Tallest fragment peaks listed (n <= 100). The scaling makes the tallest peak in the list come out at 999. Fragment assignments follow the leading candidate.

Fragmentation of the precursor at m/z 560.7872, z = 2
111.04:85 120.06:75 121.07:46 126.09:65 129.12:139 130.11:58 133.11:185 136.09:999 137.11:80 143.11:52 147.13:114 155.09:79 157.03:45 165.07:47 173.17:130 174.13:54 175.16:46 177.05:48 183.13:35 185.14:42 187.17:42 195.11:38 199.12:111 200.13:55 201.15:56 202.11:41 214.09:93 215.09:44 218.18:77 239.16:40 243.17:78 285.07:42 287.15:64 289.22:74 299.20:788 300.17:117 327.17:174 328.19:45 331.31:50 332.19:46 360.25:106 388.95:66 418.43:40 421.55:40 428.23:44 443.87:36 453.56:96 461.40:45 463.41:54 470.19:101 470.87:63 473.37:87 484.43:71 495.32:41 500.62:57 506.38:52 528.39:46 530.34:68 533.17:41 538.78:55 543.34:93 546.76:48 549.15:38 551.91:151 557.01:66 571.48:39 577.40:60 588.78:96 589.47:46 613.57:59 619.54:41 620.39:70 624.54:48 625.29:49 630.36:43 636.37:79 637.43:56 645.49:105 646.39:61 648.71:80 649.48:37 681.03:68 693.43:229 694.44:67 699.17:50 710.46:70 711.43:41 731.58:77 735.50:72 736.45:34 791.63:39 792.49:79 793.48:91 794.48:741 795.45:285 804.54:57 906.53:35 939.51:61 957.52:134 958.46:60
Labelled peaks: 129.12 -> y1-18 | 147.13 -> y1 | 201.15 -> y2-17 | 218.18 -> y2 | 289.22 -> y3 | 299.20 -> a2 | 327.17 -> b2 | 360.25 -> y4 | 428.23 -> b3 | 473.37 -> y5 | 551.91 -> precursor-18^2 | 630.36 -> b5-18 | 636.37 -> y6 | 693.43 -> y7 | 694.44 -> y7 isotope | 794.48 -> y8 | 795.45 -> y8 isotope | 939.51 -> y9-18 | 957.52 -> y9 | 958.46 -> y9 isotope
Potential peptides: {"YYTGYLAAAK": "99%"}
Modified residues: none
Chemical formula: C54H77N11O15
Calculated mass: 1119.5601 Da
Precursor error: -0.2 ppm
Explained intensity: 37%
Bond coverage: 9 of 9
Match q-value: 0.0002
Protein: Carbohydrate binding family 6 (Ccel_3240, B8I0X3)
Position in protein: 1962-1971
Protein's organism: Ruminiclostridium cellulolyticum
Order not fixed by the main ion series: none

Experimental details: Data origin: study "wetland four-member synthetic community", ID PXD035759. Proteolysis was carried out with trypsin. Instrument and fragmentation method: LTQ Orbitrap Elite, HCD. MS2 resolution: low (0.5 m/z tolerance).